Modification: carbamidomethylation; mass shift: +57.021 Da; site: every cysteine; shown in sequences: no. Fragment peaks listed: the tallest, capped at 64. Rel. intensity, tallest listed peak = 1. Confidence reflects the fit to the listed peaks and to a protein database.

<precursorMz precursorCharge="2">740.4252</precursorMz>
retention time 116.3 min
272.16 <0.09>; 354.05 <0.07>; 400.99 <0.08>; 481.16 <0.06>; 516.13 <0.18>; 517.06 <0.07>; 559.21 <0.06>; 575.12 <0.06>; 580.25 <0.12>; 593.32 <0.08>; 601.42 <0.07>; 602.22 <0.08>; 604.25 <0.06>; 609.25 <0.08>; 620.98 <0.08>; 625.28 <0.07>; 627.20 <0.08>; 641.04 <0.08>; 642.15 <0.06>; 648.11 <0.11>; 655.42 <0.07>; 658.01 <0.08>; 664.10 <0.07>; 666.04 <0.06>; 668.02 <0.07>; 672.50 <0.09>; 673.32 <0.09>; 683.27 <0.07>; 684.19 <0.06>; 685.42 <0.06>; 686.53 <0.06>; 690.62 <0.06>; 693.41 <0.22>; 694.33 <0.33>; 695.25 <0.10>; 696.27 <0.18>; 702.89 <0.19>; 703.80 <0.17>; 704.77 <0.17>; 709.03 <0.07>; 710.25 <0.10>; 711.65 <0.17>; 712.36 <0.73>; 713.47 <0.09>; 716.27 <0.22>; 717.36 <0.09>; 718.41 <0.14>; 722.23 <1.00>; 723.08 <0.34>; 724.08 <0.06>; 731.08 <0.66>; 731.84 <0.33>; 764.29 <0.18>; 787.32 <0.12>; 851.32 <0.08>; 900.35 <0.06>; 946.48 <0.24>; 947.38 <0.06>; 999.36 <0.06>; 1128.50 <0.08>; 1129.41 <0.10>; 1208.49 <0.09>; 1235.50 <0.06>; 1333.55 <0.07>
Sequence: [Delta:H(2)C(2)]-VLEIVLASLDEPR (prob. 85%)
Monoisotopic mass: 1478.8344 Da
Intensity explained: 30%
Protein: Catabolite repressor/activator (cra, P0ACP3)
Taxon: Escherichia coli
Observed mass: 1478.836 Da
Fragment assignments:
  272.16 y2
  400.99 y3
  516.13 y4
  716.27 y6
  787.32 y7
  900.35 y8
  999.36 y9
  481.16 b4
  580.25 b5
  693.41 b6
  764.29 b7
  851.32 b8
  1208.49 b11
  946.48 b9-H2O
  731.08 precursor-H2O++
  517.06 y4 M+1
  717.36 y6 M+1
  947.38 b9-H2O M+1

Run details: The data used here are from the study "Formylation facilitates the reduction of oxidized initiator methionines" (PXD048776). Organism of origin: Escherichia coli. Recorded for this sample: method: C18 nanoLC, Orbitrap Fusion Lumos, positive mode, DDA CID. The digestion used trypsin. The peptide ions were fragmented by CID. MS2 resolution: low (0.5 m/z tolerance).